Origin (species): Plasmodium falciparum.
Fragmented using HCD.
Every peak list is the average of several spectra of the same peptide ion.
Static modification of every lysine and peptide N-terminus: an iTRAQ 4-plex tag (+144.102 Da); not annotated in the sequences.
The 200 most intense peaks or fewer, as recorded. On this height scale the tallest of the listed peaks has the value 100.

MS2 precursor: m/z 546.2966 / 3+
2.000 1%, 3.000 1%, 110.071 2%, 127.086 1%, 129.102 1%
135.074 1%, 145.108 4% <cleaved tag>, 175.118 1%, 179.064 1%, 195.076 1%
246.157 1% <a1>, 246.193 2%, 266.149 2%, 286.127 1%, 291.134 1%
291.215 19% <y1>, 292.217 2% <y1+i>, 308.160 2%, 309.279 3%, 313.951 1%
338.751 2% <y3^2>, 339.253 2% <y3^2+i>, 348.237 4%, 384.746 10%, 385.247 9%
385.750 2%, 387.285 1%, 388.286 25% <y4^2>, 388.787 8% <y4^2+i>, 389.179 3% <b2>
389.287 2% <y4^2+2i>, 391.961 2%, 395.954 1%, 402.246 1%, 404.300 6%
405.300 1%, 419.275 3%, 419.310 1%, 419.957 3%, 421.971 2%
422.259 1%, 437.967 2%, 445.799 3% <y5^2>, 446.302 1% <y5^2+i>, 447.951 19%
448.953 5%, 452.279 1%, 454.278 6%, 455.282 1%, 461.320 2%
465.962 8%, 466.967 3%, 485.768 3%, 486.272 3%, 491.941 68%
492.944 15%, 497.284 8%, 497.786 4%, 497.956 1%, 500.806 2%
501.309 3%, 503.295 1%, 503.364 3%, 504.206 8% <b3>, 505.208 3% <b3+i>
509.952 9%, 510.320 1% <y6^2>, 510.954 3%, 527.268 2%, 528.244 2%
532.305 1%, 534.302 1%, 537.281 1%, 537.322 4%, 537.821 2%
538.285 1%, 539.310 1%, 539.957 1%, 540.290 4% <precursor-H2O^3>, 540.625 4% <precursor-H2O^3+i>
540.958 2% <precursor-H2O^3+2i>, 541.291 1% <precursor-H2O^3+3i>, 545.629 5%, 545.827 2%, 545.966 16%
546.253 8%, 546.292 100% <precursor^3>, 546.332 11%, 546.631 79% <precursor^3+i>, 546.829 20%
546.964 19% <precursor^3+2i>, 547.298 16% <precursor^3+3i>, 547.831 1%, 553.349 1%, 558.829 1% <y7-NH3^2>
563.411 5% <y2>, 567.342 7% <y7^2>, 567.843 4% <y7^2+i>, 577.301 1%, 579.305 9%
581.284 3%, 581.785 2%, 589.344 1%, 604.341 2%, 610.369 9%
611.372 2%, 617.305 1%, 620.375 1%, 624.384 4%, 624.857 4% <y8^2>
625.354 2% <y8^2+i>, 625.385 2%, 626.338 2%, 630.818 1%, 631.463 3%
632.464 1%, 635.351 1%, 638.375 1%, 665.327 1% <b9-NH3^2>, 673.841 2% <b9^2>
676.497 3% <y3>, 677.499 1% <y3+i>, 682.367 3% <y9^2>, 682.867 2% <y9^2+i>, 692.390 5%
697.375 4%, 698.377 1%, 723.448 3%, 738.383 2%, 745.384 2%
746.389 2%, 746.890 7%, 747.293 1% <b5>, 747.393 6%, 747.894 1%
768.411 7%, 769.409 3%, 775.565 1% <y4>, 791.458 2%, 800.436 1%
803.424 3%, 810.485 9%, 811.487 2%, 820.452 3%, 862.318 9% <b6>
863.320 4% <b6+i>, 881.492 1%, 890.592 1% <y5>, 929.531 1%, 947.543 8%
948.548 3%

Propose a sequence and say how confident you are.
EDDNEDVLKK (prob. 99%)